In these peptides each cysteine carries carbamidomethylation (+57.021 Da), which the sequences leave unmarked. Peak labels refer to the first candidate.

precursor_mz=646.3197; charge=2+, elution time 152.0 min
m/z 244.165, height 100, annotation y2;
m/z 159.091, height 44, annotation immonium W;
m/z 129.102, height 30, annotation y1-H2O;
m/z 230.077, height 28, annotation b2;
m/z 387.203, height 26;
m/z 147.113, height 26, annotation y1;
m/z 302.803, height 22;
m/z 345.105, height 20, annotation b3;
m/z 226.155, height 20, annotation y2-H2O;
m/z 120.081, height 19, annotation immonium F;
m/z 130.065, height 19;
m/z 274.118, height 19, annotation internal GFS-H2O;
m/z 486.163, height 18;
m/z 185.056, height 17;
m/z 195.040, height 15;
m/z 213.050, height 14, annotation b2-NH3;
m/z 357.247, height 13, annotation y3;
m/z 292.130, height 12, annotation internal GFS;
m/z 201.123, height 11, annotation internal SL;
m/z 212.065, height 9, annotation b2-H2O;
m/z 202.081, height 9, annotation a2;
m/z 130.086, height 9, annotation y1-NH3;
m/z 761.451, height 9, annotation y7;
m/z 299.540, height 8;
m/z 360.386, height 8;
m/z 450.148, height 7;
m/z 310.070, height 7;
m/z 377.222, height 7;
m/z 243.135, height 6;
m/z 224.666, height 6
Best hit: DNDWGFSLLPK
Probability: 0.99
Modified residues: none
Mass error: +0.3 ppm
Intensity explained: 70%
Bonds covered: 6 of 10
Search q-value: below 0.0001
Protein match: Formate dehydrogenase-O, major subunit (fdoG, B4F0S4)
Location: 519-529
Measured neutral mass: 1290.625 Da
Residues the ladder does not order: D1-N2, G5-L8

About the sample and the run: Species listed for the study: Candida albicans and Proteus mirabilis HI4320. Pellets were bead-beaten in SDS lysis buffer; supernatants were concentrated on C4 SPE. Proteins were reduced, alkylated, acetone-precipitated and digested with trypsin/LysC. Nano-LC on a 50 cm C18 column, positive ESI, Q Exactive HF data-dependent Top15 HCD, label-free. Recorded for this sample: strain: HI4320; medium: KBM cell culture medium; treatment: none (unconditioned medium); time: 5 h. The sample was digested using trypsin. Tandem mass spectra were obtained on Q Exactive HF.